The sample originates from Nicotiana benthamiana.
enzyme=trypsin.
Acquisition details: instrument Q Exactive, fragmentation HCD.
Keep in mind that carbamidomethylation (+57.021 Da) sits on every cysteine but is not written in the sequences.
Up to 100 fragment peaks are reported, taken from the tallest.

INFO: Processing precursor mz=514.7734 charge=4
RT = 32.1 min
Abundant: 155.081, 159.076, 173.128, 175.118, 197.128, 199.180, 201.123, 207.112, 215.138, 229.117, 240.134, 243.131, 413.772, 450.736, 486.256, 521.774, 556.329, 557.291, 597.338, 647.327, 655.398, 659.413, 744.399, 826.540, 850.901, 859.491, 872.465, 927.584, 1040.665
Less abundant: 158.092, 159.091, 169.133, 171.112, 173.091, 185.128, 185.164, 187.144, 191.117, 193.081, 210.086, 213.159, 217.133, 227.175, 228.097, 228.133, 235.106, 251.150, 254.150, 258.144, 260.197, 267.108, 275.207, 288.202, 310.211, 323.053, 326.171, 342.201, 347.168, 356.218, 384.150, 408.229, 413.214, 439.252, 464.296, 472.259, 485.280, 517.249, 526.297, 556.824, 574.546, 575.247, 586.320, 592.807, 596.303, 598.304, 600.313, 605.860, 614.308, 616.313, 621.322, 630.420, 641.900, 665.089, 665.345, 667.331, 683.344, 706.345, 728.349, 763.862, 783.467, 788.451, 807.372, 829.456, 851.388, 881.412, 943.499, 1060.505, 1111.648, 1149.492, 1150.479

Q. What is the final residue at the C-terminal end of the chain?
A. Lysine, K.

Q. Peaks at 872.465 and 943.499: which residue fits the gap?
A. Gap: 71.034 | Match: alanine (A) | Residue mass: 71.037

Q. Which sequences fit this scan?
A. HLEHVGGLGAAAAGAFALHEK
Match confidence: near certain
Competing matches: none in contention

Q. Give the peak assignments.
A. 413.214 y3, 207.112 y3^2+, 526.297 y4, 597.338 y5, 744.399 y6, 408.229 y7^2+, 872.465 y8, 943.499 y9, 472.259 y9^2+, 251.150 b2, 517.249 b4, 173.091 b4^3+, 616.313 b5, 450.736 b9^2+, 486.256 b10^2+, 521.774 b11^2+, 557.291 b12^2+, 592.807 b13^2+, 621.322 b14^2+, 258.144 y2-H2O, 598.304 b5-H2O, 228.133 internal GGL, 347.168 internal AGAF

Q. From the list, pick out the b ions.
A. b2, b4, b5, b9, b10, b11, b12, b13 and b14.